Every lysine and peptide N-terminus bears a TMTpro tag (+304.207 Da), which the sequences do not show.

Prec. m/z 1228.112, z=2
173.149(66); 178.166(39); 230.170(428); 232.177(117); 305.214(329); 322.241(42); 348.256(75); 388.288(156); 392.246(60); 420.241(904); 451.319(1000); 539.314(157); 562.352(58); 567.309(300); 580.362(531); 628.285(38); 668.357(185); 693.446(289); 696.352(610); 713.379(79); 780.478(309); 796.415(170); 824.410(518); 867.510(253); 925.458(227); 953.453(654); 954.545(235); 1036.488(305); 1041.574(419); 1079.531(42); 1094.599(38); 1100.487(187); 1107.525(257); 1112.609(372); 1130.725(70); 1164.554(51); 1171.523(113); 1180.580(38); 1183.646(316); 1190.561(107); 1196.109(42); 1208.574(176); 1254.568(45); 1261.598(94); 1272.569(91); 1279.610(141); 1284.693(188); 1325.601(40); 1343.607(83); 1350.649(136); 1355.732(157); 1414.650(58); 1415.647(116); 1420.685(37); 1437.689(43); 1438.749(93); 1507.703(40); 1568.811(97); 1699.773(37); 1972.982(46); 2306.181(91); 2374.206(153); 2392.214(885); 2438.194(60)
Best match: DFEQEM[Oxidation]ATAASSSSLEK - near certain
Elemental formula: C91[13C]14H169N21[15N]4O39S
Explained intensity: 76%
Cleavages seen: 16 of 16
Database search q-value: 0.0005
Stretches of unproven order: none
Assigned peaks: y1+ = 451.319, b1+ = 420.241, b5+ = 953.453, b3+ = 696.352, y2+ = 580.362, b4+ = 824.410, y7+ = 1041.574, y8+ = 1112.609, whole tag = 305.214, y9+ = 1183.646, y4+ = 780.478, b6-CH4SO+ = 1036.488, b2+ = 567.309, y3+ = 693.446, b7-CH4SO+ = 1107.525, y5+ = 867.510, y6+ = 954.545, a5+ = 925.458, y10+ = 1284.693, b6+ = 1100.487, a3+ = 668.357, b8-CH4SO+ = 1208.574, a4+ = 796.415, a2+ = 539.314, y11+ = 1355.732, b9-CH4SO+ = 1279.610, b10-CH4SO+ = 1350.649, b7+ = 1171.523, b8+ = 1272.569, b9+ = 1343.607, a1+ = 392.246, y2-H2O+ = 562.352, b10+ = 1414.650, b8-H2O+ = 1254.568, b11-CH4SO+ = 1437.689, precursor-CH4SO++ = 1196.109, b9-H2O+ = 1325.601, y8-H2O+ = 1094.599

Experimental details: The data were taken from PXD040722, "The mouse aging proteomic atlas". In terms of species, the sample is from Mus musculus. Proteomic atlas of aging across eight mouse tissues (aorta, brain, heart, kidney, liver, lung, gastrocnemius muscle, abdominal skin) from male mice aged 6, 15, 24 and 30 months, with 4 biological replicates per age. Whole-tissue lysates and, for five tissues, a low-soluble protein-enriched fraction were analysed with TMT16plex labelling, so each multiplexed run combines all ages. Sample details: strain: C57BL/6J; genotype: wild type; mixed in run: ages 6, 15, 24 and 30 months. Digestion protease: trypsin. The instrument used was Orbitrap Fusion Lumos.